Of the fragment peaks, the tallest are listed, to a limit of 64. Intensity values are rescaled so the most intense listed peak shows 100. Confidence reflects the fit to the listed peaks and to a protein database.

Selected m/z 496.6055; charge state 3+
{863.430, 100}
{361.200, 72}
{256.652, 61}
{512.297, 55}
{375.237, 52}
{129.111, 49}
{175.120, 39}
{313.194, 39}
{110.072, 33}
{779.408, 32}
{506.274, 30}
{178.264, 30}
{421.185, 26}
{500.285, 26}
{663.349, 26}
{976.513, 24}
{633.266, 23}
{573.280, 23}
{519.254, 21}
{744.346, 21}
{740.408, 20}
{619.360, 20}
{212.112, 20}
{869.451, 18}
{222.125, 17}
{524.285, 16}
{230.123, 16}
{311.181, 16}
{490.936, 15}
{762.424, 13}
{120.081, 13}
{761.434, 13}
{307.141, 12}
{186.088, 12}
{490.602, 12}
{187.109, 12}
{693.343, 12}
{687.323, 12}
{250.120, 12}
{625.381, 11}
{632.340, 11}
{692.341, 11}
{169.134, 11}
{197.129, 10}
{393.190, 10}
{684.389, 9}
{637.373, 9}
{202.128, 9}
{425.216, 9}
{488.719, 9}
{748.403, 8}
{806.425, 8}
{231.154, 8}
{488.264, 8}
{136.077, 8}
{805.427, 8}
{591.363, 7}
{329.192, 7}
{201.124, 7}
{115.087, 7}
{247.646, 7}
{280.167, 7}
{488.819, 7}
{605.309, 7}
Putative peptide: RTFTIEDIHSIR (prob. 99%)
Modifications: none; Precursor error: +3.7 ppm; Backbone bonds with an ion: 7 of 11; Protein's organism: Rhizobium etli; Precursor neutral mass: 1486.795 Da
Labelled peaks:
110.072: immonium H
120.081: immonium F
175.120: y(1)
201.124: int. SI
247.646: y(4)-H2O++
256.652: y(4)++
313.194: y(5)++
375.237: y(3)
488.264: b(4)-H2O
490.602: p-H2O+++
490.936: p-H2O+++ iso1
506.274: b(4)
512.297: y(4)
591.363: a(5)
619.360: b(5)
625.381: y(5)
740.408: y(6)
748.403: b(6)
863.430: b(7)
869.451: y(7)
976.513: b(8)

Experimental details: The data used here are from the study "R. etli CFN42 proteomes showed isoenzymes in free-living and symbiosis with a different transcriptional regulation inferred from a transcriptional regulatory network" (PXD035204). Derived from Rhizobium etli CFN 42. The protein sample was treated with trypsin for digestion. Peptides were fragmented with HCD and the spectra were recorded on LTQ.